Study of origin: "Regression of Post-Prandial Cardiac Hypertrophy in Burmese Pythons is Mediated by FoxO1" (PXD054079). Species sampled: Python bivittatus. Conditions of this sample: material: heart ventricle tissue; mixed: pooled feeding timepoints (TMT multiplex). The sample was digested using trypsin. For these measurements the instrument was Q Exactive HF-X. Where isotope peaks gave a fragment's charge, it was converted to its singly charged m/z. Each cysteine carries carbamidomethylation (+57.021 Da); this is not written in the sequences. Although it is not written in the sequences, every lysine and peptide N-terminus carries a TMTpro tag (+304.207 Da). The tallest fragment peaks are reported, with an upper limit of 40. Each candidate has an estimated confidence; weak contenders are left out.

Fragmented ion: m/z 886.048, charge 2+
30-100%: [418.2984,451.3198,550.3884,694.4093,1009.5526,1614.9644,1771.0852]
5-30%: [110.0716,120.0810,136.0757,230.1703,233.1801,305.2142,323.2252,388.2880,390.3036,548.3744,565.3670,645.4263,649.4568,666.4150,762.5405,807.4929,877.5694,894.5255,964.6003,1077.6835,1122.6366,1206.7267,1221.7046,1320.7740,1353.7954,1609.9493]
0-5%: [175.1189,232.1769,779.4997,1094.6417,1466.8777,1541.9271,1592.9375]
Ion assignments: 451.32 (y1); 550.39 (y2); 649.46 (y3); 762.54 (y4); 877.57 (y5); 964.60 (y6); 1077.68 (y7); 1206.73 (y8); 1353.80 (y9); 418.30 (b1); 565.37 (b2); 694.41 (b3); 807.49 (b4); 894.53 (b5); 1009.55 (b6); 1122.64 (b7); 1221.70 (b8); 1320.77 (b9); 390.30 (a1); 666.42 (a3); 779.50 (a4); 1094.64 (a7); 1771.09 (precursor); 120.08 (immonium F); 305.21 (whole tag)
Candidate: LFEISDIVVK (almost certain, 99%)
Theoretical neutral mass: 1770.0788 Da
Share of listed intensity explained: 76%
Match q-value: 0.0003
Species: Python bivittatus
Precursor neutral mass: 1770.081 Da